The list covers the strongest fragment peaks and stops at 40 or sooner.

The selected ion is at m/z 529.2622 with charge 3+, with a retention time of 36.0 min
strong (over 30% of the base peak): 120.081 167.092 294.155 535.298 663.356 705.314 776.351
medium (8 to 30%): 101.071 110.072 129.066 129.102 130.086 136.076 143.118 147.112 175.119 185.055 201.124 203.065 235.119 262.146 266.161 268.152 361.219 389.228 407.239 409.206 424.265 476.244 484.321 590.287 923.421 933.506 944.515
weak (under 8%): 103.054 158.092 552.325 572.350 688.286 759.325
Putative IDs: {"[Carbamidomethyl]-HVLQQFADNDVSR": "50%", "H[Carbamidomethyl]VLQQFADNDVSR": "25%"}
The doubt is over which residue is modified.
Peak identities (top candidate): y1 +R = 175.119; y3 +VS = 361.219; y4 +D = 476.244; y5 +N = 590.287; y6 +D = 705.314; y7 +A = 776.351; y8 +F = 923.421; b2 +[Carbamidomethyl]-HV = 294.155; b3 +L = 407.239; b4 +Q = 535.298; b4++ = 268.152; b5 +Q = 663.356; y1-NH3 = 158.092; y6-NH3 = 688.286; y7-NH3 = 759.325; b3-H2O = 389.228; a1 = 167.092; a2 = 266.161; Imm-Q = 101.071; Imm-H = 110.072; Imm-F = 120.081

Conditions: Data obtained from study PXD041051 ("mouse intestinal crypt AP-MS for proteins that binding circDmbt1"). Material from Mus musculus was analysed. Sample conditions: material: intestinal crypt protein extract; treatment: circDmbt1 RNA probe pull-down; extract: biotin RNA probe pull-down eluate. The digest was prepared with trypsin. Instrument = Q Exactive; fragmentation = HCD.